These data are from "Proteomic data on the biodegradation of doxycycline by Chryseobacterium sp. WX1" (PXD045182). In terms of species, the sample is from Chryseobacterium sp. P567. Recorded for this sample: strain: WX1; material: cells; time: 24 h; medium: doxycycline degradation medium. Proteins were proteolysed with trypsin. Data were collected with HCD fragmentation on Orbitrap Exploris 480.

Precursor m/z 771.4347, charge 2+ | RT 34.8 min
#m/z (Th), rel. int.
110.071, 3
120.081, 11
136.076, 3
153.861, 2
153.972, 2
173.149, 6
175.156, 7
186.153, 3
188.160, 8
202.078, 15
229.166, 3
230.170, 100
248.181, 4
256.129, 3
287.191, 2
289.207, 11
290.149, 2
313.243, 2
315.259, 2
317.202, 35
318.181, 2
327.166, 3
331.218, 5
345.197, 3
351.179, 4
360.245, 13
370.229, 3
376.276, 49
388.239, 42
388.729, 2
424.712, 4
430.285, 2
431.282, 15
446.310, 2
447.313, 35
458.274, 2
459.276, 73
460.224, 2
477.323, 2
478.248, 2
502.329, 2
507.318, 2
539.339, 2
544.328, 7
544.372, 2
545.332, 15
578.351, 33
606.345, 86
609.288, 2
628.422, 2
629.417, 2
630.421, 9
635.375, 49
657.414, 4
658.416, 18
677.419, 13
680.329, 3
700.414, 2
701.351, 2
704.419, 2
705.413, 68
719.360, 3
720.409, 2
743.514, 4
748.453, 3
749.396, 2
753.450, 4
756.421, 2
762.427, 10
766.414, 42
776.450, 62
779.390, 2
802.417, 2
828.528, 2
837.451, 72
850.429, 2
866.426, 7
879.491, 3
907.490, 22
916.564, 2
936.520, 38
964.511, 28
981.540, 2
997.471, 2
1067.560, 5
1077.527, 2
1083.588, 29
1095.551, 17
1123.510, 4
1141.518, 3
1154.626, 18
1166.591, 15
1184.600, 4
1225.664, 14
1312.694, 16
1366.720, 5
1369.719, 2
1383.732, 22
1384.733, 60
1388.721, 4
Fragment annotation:
y1 +K(+229.16): 376.276
y2 +A: 447.313
y3 +M: 578.351
y4 +G: 635.375
y5 +M: 766.414
y6 +A: 837.451
y7 +V: 936.520
y8 +F: 1083.588
y9 +A: 1154.626
y10 +A: 1225.664
b1 +(+229.16)-S: 317.202
b2 +A: 388.239
b3 +A: 459.276
b4 +F: 606.345
b5 +V: 705.413
b6 +A: 776.450
b7 +M: 907.490
b8 +G: 964.511
b9 +M: 1095.551
b10 +A: 1166.591
y2-17: 430.285
b2-18: 370.229
a1: 289.207
a2: 360.245
a3: 431.282
a5: 677.419
a6: 748.453
a7: 879.491
a9: 1067.560
prec-18^2: 762.427
internal AAF: 290.149
internal AFV: 318.181
F immonium: 120.081
intact tag: 230.170
Interpretation: (+229.16)-SAAFVAMGMAK(+229.16) [firm, 99%]
Mods: a TMT 6/10/11-plex tag on the N-terminus and a TMT 6/10/11-plex tag on K11
Elemental formula: C63[13C]8H118N14[15N]2O17S2
Calculated monoisotopic mass: 1540.8511 Da
Matched intensity: 75%
Cleavages seen: 10 of 10
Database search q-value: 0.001
Precursor neutral mass: 1540.855 Da
Residues the ladder does not order: none